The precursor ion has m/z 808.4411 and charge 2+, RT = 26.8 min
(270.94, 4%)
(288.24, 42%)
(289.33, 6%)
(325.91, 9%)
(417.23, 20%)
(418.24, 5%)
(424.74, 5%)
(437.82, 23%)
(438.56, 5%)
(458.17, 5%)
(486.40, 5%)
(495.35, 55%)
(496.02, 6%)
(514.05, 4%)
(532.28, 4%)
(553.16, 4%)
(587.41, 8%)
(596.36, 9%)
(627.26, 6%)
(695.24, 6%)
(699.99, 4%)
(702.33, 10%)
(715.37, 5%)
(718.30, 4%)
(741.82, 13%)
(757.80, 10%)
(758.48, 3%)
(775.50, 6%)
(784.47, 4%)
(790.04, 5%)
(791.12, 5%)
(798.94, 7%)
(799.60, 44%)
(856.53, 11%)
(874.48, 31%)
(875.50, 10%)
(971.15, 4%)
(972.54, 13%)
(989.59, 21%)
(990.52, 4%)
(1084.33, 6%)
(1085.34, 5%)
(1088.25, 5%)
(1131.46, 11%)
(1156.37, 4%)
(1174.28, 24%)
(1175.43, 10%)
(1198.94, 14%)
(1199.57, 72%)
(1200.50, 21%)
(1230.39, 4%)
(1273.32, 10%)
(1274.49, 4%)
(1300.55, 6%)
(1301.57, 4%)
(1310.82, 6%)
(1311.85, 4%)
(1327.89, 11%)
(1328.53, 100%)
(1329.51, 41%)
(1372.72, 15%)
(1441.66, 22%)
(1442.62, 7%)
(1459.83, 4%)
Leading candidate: IIVVSDDVSRDELR, 0.99
Elemental formula: C68H118N20O25; Theoretical neutral mass: 1614.8577 Da; Error: +6.2 ppm; Backbone bonds with an ion: 9 of 13; Species: Trichococcus patagoniensis; Observed mass: 1614.868 Da; Residues the ladder does not order: S5-D6, S9-R10
What each peak is: 1328.53: b(12) | 1199.57: b(11) | 495.35: y(8)^2 | 799.60: parent-H2O^2 | 288.24: y(2) | 1329.51: b(12) M+1 | 874.48: y(7) | 437.82: y(7)^2 | 1441.66: b(13) | 989.59: y(8) | 1200.50: b(11) M+1 | 417.23: y(3) | 1372.72: y(12)-NH3 | 972.54: y(8)-NH3 | 856.53: y(7)-H2O | 875.50: y(7) M+1 | 596.36: y(10)^2 | 1442.62: b(13) M+1 | 695.24: y(12)^2 | 627.26: b(6) | 1310.82: b(12)-H2O | 775.50: y(6) | 418.24: y(3) M+1 | 532.28: y(4) | 990.52: y(8) M+1 | 1311.85: b(12)-H2O M+1 | 758.48: y(6)-NH3

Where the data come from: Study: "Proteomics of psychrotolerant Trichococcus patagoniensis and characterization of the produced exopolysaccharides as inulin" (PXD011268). The sample was taken from Trichococcus patagoniensis. The enzyme used for digestion was trypsin. Mass spectrometer LTQ Orbitrap, fragmentation CID. The fragment scans are low resolution (about ±0.5 m/z).